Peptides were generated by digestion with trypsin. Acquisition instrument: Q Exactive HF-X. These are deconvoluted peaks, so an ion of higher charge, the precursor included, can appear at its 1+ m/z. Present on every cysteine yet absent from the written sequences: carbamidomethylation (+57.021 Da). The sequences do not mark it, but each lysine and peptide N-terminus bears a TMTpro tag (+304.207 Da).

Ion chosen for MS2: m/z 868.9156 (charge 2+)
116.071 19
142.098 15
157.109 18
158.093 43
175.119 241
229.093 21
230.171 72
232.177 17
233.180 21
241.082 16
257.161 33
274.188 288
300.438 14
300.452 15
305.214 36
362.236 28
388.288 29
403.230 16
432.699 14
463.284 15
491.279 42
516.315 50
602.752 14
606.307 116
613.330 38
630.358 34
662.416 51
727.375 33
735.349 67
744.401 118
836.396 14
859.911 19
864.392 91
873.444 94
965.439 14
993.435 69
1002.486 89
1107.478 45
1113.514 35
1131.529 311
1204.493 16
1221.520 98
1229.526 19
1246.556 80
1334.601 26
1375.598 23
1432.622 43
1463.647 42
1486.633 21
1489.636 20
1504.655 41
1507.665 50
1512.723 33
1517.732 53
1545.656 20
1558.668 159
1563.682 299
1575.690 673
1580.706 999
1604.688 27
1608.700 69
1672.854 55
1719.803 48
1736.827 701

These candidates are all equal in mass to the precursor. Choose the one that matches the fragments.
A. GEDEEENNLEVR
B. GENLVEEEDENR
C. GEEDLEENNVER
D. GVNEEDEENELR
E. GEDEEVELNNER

Candidate A.

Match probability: 99%
Peaks accounted for: 175.12 y1 | 274.19 y2 | 403.23 y3 | 516.32 y4 | 630.36 y5 | 744.40 y6 | 873.44 y7 | 1002.49 y8 | 1131.53 y9 | 1246.56 y10 | 1375.60 y11 | 362.24 b1 | 491.28 b2 | 606.31 b3 | 735.35 b4 | 864.39 b5 | 993.44 b6 | 1107.48 b7 | 1221.52 b8 | 1334.60 b9 | 1463.65 b10 | 157.11 y1-H2O | 158.09 y1-NH3 | 257.16 y2-NH3 | 613.33 y5-NH3 | 727.38 y6-NH3 | 1113.51 y9-H2O | 1229.53 y10-NH3 | 1204.49 b8-NH3 | 463.28 a2 | 836.40 a5 | 965.44 a6 | 859.91 p-H2O^2 | 1736.83 p | 305.21 tag ion